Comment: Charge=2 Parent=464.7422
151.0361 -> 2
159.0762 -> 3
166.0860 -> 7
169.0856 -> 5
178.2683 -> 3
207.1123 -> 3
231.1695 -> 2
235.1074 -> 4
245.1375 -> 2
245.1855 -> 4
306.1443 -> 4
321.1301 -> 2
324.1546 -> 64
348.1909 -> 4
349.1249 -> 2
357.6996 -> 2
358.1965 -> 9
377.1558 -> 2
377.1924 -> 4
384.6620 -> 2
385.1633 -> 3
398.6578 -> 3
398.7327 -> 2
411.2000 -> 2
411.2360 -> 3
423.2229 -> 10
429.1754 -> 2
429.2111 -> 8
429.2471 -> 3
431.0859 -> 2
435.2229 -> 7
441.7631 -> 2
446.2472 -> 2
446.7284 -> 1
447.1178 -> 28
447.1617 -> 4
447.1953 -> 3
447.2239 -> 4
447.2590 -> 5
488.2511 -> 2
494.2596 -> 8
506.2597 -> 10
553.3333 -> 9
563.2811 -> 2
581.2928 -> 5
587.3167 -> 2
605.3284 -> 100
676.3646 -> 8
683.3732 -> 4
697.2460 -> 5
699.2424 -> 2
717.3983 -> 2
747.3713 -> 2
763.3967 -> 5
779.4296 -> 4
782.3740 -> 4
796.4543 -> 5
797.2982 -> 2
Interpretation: AYLSAVGTF
Certainty: high, 99%
Modifications: none | Chemical formula: C44H65N9O13 | Theoretical neutral mass: 927.4702 Da | Error: -0.4 ppm | Matched intensity: 61% | Bond coverage: 6 of 8 | Taxon: Homo sapiens | Observed mass: 927.470 Da
Ion assignments: 166.0860 y1, 324.1546 y3, 423.2229 y4, 494.2596 y5, 581.2928 y6, 235.1074 b2, 348.1909 b3, 435.2229 b4, 506.2597 b5, 605.3284 b6, 763.3967 b8, 306.1443 y3-H2O, 563.2811 y6-H2O, 676.3646 y7-H2O, 488.2511 b5-H2O, 587.3167 b6-H2O, 207.1123 a2, 159.0762 internal SA

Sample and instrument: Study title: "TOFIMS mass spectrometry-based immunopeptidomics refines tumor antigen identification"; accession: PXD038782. Source species: Homo sapiens. Experimental condition: extract: HLA ligand immunoaffinity purification; method: Orbitrap Fusion Lumos DDA. Enzyme: none (no digestion step). Fragmented by CID.